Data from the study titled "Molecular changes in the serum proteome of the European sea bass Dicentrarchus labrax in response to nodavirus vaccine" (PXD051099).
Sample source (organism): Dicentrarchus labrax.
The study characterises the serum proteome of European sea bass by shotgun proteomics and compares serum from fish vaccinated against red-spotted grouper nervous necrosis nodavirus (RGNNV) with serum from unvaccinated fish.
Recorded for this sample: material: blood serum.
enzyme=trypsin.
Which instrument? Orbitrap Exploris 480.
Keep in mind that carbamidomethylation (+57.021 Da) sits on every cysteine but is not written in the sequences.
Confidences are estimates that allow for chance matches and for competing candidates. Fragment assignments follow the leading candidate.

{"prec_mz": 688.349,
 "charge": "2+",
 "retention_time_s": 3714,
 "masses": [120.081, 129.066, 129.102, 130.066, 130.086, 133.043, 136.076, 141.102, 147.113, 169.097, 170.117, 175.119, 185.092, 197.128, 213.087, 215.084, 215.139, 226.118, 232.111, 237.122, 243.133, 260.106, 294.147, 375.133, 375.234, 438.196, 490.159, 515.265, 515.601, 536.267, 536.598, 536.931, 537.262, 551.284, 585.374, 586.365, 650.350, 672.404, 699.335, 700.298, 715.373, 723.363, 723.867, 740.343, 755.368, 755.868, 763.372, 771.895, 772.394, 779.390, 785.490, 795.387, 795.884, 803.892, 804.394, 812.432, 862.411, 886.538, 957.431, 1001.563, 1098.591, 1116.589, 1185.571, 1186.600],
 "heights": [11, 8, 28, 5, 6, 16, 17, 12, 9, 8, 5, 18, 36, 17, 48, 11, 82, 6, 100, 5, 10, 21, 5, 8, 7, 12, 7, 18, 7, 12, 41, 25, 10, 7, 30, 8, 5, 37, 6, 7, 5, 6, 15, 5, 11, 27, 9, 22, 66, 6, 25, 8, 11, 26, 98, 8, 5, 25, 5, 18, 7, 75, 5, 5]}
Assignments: {"y1 +R": 175.119, "y3 +SI": 375.234, "y5 +PI": 585.374, "y6 +S": 672.404, "y7 +L": 785.490, "y8 +T": 886.538, "y9 +D": 1001.563, "y10 +D": 1116.589, "b2 +CV": 260.106, "b3 +D": 375.133, "b4 +D": 490.159, "a1": 133.043, "a2": 232.111}
Best hit: CVDDTLSPISIR
Assignment confidence: secure, 99%
Calculated monoisotopic mass: 1374.6813 Da
Intensity explained: 32%
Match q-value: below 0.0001
Measured neutral mass: 1374.683 Da
Residues the ladder does not order: C1-V2, P8-I9, S10-I11